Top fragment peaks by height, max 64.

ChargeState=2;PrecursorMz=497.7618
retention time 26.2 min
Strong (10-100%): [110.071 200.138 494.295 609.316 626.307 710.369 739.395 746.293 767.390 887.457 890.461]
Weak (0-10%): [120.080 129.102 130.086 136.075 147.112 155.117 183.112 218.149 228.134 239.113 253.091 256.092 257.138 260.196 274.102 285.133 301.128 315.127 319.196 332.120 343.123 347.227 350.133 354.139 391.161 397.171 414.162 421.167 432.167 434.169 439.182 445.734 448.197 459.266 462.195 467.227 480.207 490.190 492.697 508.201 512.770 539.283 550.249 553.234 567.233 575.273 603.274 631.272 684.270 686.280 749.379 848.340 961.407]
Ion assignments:
y(1) +K	147.112
y(2) +L	260.196
y(3) +S	347.227
y(4) +F	494.295
y(5) +D	609.316
y(6) +T	710.369
y(7) +G	767.390
b(2) +NL	228.134
y(1)-H2O	129.102
y(1)-NH3	130.086
y(7)-H2O	749.379
b(6)-NH3	631.272
a(2)	200.138
GTD-H2O internal	256.092
GTD internal	274.102
DFS-H2O internal	332.120
DFS internal	350.133
GTDF internal	421.167
F immonium	120.080
First choice: NLGTDFSLK
ID confidence: secure, 99%
Mods: none
Chemical formula: C44H71N11O15
Calculated monoisotopic mass: 993.5131 Da
Precursor error: -4.1 ppm
Matched intensity: 47%
Cleavages seen: 7 of 8
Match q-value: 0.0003
From protein: Uncharacterized protein (PPAR00522_LOCUS17673, A0A7S0VB51)

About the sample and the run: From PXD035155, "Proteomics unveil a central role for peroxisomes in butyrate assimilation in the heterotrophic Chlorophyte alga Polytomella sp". The specimen is from Polytomella sp. SAG 198.80. The sample: strain: SAG 198.80; material: cells; medium: HBP medium with butyrate (1 gC/L); time: exponential growth phase. Protease: trypsin. Data acquired on Q Exactive HF.